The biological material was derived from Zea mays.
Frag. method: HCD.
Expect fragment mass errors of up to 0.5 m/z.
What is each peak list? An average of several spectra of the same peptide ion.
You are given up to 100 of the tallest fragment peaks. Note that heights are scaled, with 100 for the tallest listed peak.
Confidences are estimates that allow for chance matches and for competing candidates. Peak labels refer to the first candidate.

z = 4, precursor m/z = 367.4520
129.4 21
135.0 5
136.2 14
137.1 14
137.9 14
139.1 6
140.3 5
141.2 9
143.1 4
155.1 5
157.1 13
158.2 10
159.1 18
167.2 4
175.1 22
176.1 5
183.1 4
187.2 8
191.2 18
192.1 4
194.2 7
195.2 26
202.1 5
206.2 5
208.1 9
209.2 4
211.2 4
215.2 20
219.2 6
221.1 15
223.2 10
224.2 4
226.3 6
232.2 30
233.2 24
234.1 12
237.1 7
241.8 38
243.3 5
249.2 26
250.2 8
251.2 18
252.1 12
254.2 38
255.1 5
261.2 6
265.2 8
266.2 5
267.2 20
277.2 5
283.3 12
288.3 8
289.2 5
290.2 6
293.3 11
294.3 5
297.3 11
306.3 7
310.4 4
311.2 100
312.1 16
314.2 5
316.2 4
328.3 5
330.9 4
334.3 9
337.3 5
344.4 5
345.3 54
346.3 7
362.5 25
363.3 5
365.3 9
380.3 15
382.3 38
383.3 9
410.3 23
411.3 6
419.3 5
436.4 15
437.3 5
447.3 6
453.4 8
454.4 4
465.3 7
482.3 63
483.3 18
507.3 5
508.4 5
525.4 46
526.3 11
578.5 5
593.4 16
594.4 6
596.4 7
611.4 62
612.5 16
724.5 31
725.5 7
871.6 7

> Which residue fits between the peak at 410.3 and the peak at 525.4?
The gap is 115.1, which matches aspartate (D), residue mass 115.0.

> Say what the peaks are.
157.1 [y1-H2O] | 175.1 [y1] | 226.3 [a2] | 232.2 [y2] | 241.8 [y4^2] | 254.2 [b2] | 283.3 [a3] | 293.3 [b3-H2O] | 311.2 [b3] | 345.3 [y3] | 382.3 [a4] | 410.3 [b4] | 411.3 [b4 iso1] | 436.4 [y7^2] | 465.3 [y4-NH3] | 482.3 [y4] | 483.3 [y4 iso1] | 507.3 [b5-H2O] | 525.4 [b5] | 526.3 [b5 iso1] | 593.4 [y5-H2O] | 596.4 [b6] | 611.4 [y5] | 612.5 [y5 iso1] | 724.5 [y6] | 725.5 [y6 iso1]

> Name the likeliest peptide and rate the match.
* RPGVDAFLEHLGR (confidence 99%)

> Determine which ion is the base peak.
The m/z 311.2 peak is b3, meaning the first 3 residues (RPG), charge 1+.

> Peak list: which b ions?
b2, b3, b4, b5 and b6.